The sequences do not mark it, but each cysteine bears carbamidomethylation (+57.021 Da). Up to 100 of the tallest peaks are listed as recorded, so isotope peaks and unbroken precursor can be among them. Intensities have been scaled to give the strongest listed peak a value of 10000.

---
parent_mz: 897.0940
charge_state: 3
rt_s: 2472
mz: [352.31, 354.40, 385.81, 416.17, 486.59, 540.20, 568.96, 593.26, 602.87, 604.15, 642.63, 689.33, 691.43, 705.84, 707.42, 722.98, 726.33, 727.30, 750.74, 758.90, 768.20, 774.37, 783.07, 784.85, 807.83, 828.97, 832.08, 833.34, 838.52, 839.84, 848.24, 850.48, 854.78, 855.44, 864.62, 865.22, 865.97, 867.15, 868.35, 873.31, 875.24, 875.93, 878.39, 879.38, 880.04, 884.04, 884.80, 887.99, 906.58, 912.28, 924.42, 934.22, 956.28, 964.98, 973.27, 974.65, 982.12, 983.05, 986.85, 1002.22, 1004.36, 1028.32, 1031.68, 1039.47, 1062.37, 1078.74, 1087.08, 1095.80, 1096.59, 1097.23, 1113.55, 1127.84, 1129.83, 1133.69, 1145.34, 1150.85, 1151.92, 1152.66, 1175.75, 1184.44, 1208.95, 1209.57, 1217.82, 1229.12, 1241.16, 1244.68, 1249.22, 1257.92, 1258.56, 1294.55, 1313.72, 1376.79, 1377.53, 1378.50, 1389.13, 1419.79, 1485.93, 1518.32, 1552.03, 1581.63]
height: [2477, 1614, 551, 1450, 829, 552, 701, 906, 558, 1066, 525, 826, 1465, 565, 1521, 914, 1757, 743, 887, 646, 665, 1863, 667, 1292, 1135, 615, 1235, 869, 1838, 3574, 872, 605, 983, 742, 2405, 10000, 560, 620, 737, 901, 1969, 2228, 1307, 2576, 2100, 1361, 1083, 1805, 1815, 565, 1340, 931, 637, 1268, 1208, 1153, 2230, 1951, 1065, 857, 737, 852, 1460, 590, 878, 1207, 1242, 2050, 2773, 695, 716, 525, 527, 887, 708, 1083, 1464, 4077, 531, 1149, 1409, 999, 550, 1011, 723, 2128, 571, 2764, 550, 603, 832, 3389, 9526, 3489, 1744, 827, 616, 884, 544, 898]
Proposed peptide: SNAILEIHPGAGGTESQDWGSM[Oxidation]LFR
Posterior probability: 0.99
PTMs: oxidation on M22
Molecular formula: C116H177N33O39S
Monoisotopic mass: 2688.2602 Da
Precursor mass error: -0.0 ppm
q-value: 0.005
Order not fixed by the main ion series: L5-E6, I7-H8, P9-G13, T14-S16, G20-L23, F24-R25
Marked peaks: 726.33: y6; 727.30: y6 M+1; 758.90: b16-H2O++; 768.20: b16++; 832.08: b17++; 850.48: a8; 868.35: y24+++; 878.39: b8; 906.58: y17++; 912.28: y7; 1031.68: y19++; 1152.66: y21++; 1184.44: b23++; 1208.95: y22++; 1217.82: b13; 1244.68: y23++; 1249.22: b24-H2O++

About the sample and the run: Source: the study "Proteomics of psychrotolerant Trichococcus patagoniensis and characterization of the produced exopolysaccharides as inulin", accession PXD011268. The sample comes from Trichococcus patagoniensis. The sample: strain: DSM 18806T; material: cells; treatment: growth at 30 °C; extract: French press lysate, in-gel tryptic digest; fraction: gel slice b. enzyme=trypsin. These are CID spectra acquired on LTQ Orbitrap. Fragments were measured at unit resolution, so match them within 0.5 m/z.